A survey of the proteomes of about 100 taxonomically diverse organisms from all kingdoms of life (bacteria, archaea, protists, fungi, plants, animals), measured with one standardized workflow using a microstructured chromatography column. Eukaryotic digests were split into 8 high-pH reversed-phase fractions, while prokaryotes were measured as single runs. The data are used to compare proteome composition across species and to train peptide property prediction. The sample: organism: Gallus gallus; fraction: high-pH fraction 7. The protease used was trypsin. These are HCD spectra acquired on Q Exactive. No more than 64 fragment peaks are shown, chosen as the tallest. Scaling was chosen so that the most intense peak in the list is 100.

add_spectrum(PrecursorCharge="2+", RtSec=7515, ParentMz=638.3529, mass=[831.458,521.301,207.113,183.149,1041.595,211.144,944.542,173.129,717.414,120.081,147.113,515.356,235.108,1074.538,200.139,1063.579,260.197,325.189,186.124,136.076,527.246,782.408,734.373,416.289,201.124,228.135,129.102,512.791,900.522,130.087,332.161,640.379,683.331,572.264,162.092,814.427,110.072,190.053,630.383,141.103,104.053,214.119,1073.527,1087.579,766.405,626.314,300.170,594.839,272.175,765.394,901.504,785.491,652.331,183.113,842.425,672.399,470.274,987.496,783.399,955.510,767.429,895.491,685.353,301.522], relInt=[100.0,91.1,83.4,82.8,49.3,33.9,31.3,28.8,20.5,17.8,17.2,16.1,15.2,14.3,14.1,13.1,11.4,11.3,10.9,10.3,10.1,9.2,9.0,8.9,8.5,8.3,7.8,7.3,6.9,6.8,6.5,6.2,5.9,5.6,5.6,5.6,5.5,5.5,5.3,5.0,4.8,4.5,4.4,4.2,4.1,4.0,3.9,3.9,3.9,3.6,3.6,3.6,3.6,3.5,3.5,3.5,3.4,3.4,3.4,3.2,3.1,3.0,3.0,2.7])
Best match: SFPINSDVGVLK (99%)
Molecular formula: C58H94N14O18; Calculated mass: 1274.6871 Da; Error: +3.3 ppm; Intensity explained: 74%; Bond coverage: 10 of 11; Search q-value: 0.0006; Observed mass: 1274.691 Da; Order not shown by the fragments: G9-V10
Labelled peaks: imm. F at 120.08, y1-H2O at 129.10, y1-NH3 at 130.09, y1 at 147.11, internal-PI-CO at 183.15, internal-IN-CO at 200.14, a2 at 207.11, internal-PI at 211.14, internal-IN at 228.14, b2 at 235.11, y2 at 260.20, internal-PIN at 325.19, b3 at 332.16, y4 at 416.29, y10-NH3 2+ at 512.79, y5 at 515.36, y10 2+ at 521.30, internal-PINSD at 527.25, y11 2+ at 594.84, internal-PINSDV at 626.31, y6 at 630.38, y7 at 717.41, y8-NH3 at 814.43, y8 at 831.46, y9 at 944.54, y10 at 1041.60